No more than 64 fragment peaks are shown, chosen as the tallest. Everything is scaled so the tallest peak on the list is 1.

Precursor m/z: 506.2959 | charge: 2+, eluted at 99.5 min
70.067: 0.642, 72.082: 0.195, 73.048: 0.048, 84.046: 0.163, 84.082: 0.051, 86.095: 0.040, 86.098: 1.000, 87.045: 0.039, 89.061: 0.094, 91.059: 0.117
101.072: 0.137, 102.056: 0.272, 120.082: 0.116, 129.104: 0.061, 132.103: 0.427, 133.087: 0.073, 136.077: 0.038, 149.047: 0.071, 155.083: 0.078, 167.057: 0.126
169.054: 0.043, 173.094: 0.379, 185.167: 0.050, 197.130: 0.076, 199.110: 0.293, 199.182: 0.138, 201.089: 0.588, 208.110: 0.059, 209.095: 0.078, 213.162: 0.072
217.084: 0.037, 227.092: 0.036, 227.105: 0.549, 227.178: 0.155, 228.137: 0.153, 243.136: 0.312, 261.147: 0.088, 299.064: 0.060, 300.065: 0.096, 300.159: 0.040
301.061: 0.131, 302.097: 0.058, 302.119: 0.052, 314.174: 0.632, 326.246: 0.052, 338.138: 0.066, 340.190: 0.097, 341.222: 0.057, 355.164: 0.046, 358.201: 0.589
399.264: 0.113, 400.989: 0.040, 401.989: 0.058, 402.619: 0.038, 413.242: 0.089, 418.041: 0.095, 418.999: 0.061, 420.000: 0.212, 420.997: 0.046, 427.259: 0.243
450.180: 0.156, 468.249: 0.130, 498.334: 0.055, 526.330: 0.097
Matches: {"AELIVQPEL": "confident"}
Modifications: none | Formula: C46H78N10O15 | Theoretical neutral mass: 1010.5648 Da | Error: +12.3 ppm | Cleavages seen: 7 of 8 | Protein: Desmoplakin (DSP, P15924) | Position in protein: 85-93 | Protein's organism: Homo sapiens | Neutral mass: 1010.577 Da
Peak annotations:
- Imm-P, 70.067
- Imm-V, 72.082
- Imm-E-H2O, 84.046
- Imm-L/I, 86.098
- Imm-Q, 101.072
- Imm-E, 102.056
- y1, 132.103
- a2, 173.094
- internal-IV-CO, 185.167
- internal-PE-CO, 199.110
- internal-LI-CO, 199.182
- b2, 201.089
- internal-PE-H2O, 209.095
- internal-IV, 213.162
- internal-PE, 227.105
- internal-LI, 227.178
- internal-VQ, 228.137
- y2-H2O, 243.136
- y2, 261.147
- b3, 314.174
- internal-LIV, 326.246
- y3-H2O, 340.190
- internal-IVQ, 341.222
- internal-QPE, 355.164
- y3, 358.201
- a4, 399.264
- b4, 427.259
- y4-H2O, 468.249
- a5, 498.334
- b5, 526.330

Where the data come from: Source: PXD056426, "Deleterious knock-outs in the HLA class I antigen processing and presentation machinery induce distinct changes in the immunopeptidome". Sample organism: Homo sapiens. Conditions of this sample: strain: HAP1; material: cultured cells; extract: HLA class I immunopeptides (W6/32 immunoprecipitation). The peptides were not produced by a protease digestion step. Recorded with HCD fragmentation (instrument: Q Exactive HF).